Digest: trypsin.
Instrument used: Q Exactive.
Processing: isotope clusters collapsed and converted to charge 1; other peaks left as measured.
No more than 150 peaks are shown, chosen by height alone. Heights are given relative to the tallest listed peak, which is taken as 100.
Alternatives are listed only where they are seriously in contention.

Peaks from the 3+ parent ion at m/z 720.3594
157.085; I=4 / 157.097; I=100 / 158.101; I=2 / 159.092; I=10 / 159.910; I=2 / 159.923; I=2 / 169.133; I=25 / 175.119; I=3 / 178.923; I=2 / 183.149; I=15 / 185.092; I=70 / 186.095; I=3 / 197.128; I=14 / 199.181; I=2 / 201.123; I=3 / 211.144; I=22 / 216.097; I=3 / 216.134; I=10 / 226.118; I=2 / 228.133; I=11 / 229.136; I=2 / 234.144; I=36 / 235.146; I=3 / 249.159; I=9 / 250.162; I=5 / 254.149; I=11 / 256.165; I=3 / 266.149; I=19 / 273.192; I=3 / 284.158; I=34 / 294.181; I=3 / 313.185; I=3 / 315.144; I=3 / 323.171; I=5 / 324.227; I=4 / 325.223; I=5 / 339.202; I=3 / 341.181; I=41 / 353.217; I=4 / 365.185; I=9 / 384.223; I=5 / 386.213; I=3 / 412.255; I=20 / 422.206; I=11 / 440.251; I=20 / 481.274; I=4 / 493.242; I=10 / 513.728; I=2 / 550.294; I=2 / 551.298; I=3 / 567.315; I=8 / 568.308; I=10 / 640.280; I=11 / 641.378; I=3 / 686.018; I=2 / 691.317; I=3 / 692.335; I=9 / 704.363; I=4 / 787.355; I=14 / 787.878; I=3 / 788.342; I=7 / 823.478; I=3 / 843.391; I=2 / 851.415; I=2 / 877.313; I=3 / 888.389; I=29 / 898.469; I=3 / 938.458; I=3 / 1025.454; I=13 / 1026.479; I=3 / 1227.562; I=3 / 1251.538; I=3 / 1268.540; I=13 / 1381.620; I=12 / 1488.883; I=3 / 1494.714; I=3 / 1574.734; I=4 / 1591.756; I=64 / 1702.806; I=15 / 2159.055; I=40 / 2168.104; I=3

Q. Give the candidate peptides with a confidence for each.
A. SPVGVQPILNEHTFCVGM(+15.99)SK (prob. 99%)

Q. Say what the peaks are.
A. y(2) +SK 234.144 | y(6) 640.280 | y(7) +F 787.355 | y(8) +T 888.389 | y(9) +H 1025.454 | y(11) +NE 1268.540 | y(12) +L 1381.620 | y(12)(2+) 691.317 | y(13) +I 1494.714 | y(14) +P 1591.756 | y(17)(2+) +GVQ 938.458 | b(2) +SP 185.092 | b(3) +V 284.158 | b(4) +G 341.181 | b(5) +V 440.251 | b(6) +Q 568.308 | y(2)-18 216.134 | y(14)-17 1574.734 | y(14)-17(2+) 787.878 | y(15)-17 1702.806 | y(15)-18(2+) 851.415 | b(3)-18 266.149 | b(4)-18 323.171 | b(6)-18 550.294 | a(2) 157.097 | a(3) 256.165 | a(4) 313.185 | a(5) 412.255 | parent 2159.055 | int PV-28 169.133 | int PI-28 183.149 | int PV 197.128 | int PI 211.144 | int QP 226.118 | int VQ 228.133 | int PVG 254.149 | int PIL 324.227 | int QPI 339.202 | int PVGV 353.217 | int VGVQ 384.223 | int PVGVQ 481.274 | int PILNE 567.315 | a(2)+i 158.101 | b(2)+i 186.095 | int VQ+i 229.136 | y(2)+i 235.146